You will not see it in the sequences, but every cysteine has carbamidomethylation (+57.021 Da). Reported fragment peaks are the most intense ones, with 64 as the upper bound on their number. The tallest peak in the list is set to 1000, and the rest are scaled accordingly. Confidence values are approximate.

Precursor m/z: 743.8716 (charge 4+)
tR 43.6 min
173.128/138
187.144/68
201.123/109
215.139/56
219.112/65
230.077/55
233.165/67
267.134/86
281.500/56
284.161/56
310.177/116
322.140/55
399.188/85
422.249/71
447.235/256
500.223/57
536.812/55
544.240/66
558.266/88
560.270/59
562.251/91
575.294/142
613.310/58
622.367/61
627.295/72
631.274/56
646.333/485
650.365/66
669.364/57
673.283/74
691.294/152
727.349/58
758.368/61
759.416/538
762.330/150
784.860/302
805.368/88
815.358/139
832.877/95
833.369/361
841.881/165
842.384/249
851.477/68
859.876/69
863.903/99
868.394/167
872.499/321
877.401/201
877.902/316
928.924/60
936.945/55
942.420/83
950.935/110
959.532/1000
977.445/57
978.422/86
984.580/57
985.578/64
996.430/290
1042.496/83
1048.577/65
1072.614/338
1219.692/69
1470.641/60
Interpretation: [+26.0157]-EKDYEAAYKESLDNAFISIIAQHYK
Assignment confidence: fairly confident, 90%
Monoisotopic mass: 2971.4604 Da; Mass error: -1.0 ppm; Matched intensity: 82%; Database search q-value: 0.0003; From protein: Uncharacterized protein (Fjoh_0411, A5FMX9); Species: Flavobacterium johnsoniae; Precursor neutral mass: 2971.457 Da; Order not shown by the fragments: E1-K2, K9-L12, Y24-K25
Fragment ions:
173.128	internal SL-CO
201.123	internal SL
219.112	internal AF
230.077	internal DN
267.134	b2-NH3
284.161	b2
310.177	y2
399.188	b3
447.235	y3
500.223	internal AQHY
536.812	y9²⁺
544.240	b4-H2O
558.266	y4-NH3
562.251	b4
575.294	y4
646.333	y5
673.283	b5-H2O
691.294	b5
727.349	b12²⁺
759.416	y6
762.330	b6
784.860	b13²⁺
805.368	a7
815.358	b7-H2O
832.877	b14-H2O²⁺
833.369	b7
841.881	b14²⁺
842.384	b14²⁺ isotope
868.394	b15-H2O²⁺
872.499	y7
877.401	b15²⁺
877.902	b15²⁺ isotope
942.420	b16-NH3²⁺
950.935	b16²⁺
959.532	y8
978.422	b8-H2O
996.430	b8
1072.614	y9
1219.692	y10

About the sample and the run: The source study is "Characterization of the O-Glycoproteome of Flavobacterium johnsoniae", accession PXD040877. The biological material was derived from Flavobacterium johnsoniae UW101. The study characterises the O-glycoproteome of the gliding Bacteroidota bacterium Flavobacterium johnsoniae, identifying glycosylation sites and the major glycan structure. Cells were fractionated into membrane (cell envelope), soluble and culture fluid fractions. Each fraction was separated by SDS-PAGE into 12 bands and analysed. Experimental condition: strain: UW101; extract: SDS-PAGE gel bands, trypsin digest. Digested with trypsin. Note that the instrument was Orbitrap Fusion Lumos.